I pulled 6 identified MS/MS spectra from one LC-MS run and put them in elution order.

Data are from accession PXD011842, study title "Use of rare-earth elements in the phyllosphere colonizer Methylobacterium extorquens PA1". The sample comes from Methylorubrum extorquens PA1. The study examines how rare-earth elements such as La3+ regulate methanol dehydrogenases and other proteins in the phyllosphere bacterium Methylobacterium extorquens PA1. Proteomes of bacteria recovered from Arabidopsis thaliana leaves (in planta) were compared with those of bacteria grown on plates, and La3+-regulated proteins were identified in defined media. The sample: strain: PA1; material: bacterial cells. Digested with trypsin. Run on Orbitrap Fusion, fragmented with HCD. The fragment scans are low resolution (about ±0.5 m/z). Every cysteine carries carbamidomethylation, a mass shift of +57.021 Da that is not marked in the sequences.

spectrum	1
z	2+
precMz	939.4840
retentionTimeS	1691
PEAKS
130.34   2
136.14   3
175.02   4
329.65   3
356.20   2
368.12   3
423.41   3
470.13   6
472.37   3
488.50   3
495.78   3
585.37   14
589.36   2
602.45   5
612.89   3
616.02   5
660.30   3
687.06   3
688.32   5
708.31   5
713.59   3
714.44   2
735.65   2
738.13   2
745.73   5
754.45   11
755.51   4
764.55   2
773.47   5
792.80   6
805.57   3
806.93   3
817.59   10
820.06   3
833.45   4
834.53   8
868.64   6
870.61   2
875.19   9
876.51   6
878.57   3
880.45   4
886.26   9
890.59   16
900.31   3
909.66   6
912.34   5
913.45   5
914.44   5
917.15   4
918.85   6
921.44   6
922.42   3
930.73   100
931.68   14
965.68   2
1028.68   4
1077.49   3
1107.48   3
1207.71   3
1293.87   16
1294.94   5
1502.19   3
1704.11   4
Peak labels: 175.02 y1, 602.45 y6, 886.26 y9, 1028.68 y11, 1293.87 y13, 875.19 y17++, 585.37 b5, 921.44 b8, 472.37 y5-NH3, 754.45 y8-H2O, 868.64 y9-H2O, 833.45 b7-NH3, 930.73 parent-H2O++, 922.42 b8 iso1, 1294.94 y13 iso1
Best hit: EALRDHQAANVALAGGER
Match probability: 0.90
Mods: none; Chemical formula: C77H128N28O27

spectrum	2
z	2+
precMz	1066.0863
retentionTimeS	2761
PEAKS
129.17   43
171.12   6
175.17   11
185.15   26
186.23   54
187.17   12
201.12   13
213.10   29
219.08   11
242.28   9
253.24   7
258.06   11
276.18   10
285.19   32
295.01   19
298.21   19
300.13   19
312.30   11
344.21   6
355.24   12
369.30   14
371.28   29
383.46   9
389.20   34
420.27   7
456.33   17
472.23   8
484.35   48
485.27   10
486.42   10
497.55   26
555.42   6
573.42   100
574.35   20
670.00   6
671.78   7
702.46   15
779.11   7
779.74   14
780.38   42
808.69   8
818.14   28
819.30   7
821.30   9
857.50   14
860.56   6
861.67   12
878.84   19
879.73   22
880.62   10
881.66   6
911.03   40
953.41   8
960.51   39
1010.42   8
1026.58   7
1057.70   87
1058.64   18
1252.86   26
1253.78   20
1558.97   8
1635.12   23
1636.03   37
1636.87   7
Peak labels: 175.17 y1, 857.50 y8, 1252.86 y12, 1635.12 y16, 818.14 y16++, 213.10 b2, 312.30 b3, 369.30 b4, 497.55 b5, 879.73 b9, 861.67 b9-H2O, 185.15 a2, 880.62 b9 iso1, 1253.78 y12 iso1
Best hit: LVVGKPGLDGHSNGAEQIALR
Match probability: 0.90
Mods: none; Chemical formula: C92H155N29O29

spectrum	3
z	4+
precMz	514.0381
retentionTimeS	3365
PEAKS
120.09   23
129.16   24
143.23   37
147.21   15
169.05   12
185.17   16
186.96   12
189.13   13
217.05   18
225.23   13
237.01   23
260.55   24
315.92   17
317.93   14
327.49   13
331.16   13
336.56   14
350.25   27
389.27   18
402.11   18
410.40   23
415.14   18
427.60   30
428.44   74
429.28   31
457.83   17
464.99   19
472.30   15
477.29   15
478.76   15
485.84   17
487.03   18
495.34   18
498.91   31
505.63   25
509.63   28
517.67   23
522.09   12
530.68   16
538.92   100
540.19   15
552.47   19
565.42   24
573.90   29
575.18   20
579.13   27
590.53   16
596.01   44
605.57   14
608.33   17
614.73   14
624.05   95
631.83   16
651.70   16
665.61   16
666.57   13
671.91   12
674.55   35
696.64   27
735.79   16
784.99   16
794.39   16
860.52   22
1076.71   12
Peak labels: 147.21 y1, 517.67 y4, 315.92 y5++, 860.52 y7, 1076.71 y9, 538.92 y9++, 624.05 y11++, 674.55 y12++, 350.25 b3, 605.57 b6, 129.16 y1-H2O
Best hit: IVHVVGTTGLSEDDLTRLK
Match probability: 0.99
Mods: none; Chemical formula: C89H153N25O30

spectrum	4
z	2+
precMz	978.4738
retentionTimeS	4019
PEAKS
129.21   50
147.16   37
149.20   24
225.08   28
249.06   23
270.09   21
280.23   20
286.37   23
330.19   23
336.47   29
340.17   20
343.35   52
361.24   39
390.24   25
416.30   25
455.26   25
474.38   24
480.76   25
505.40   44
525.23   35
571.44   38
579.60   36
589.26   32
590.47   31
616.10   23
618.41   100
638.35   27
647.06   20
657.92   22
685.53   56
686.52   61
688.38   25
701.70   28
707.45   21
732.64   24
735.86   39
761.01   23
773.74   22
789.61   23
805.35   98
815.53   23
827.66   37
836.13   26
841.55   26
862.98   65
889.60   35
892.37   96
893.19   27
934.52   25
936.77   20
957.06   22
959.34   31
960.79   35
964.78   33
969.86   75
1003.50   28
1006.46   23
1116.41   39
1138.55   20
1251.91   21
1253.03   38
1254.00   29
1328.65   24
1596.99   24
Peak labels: 147.16 y1, 361.24 y3, 889.60 y8, 805.35 y14++, 589.26 b5, 129.21 y1-H2O, 330.19 b3-H2O, 934.52 b8-H2O, 789.61 b7 or b14-H2O++, 969.86 parent-H2O++
Best hit: MTDLQAEYDRVSGELTK
Match probability: 0.90
Mods: none; Chemical formula: C82H134N22O31S

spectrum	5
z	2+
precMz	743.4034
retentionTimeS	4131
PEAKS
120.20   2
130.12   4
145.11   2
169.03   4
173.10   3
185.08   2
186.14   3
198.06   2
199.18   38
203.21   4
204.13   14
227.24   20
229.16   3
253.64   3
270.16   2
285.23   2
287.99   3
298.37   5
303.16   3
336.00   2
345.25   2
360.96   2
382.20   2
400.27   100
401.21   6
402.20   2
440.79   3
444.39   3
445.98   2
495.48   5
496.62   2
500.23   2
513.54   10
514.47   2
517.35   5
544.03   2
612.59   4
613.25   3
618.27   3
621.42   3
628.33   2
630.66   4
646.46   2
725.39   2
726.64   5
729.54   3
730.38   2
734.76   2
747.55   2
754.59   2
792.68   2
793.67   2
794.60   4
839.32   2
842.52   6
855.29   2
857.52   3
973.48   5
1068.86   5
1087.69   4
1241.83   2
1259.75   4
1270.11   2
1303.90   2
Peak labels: 204.13 y2, 303.16 y3, 400.27 y4, 513.54 y5, 612.59 y6, 1087.69 y10, 1259.75 y12, 630.66 y12++, 227.24 b2, 298.37 b3, 628.33 b6, 973.48 b9, 130.12 y1-NH3, 186.14 y2-H2O, 285.23 y3-H2O, 495.48 y5-H2O, 1241.83 y12-H2O, 725.39 b7-H2O, 857.52 b8-NH3, 199.18 a2, 401.21 y4 iso1, 496.62 y5-H2O iso1
Best hit: LLATDNDMVIPVGK
Match probability: 0.99
Mods: none; Chemical formula: C65H112N16O21S

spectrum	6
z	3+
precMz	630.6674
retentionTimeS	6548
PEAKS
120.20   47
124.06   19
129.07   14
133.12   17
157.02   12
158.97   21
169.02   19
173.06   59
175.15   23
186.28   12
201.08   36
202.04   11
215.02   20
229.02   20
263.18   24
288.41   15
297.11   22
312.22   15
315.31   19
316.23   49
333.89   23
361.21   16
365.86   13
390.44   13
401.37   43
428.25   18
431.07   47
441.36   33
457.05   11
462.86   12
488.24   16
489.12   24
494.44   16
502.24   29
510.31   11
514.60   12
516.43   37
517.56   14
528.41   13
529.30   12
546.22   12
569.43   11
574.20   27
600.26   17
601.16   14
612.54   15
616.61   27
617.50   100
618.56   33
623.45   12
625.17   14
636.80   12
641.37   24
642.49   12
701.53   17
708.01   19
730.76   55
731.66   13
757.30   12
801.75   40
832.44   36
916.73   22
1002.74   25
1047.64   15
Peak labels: 175.15 y1, 401.37 y3, 516.43 y4, 617.50 y5, 730.76 y6, 365.86 y6++, 801.75 y7, 916.73 y8, 616.61 y11++, 201.08 b2, 316.23 b3, 641.37 b6-H2O, 173.06 a2, 288.41 y2 or a3, 120.20 immonium F, 517.56 y4 iso1, 618.56 y5 iso1, 642.49 b6-H2O iso1
Best hit: TVDLTEPAFDALTDLLR
Match probability: 0.99
Mods: none; Chemical formula: C84H136N20O29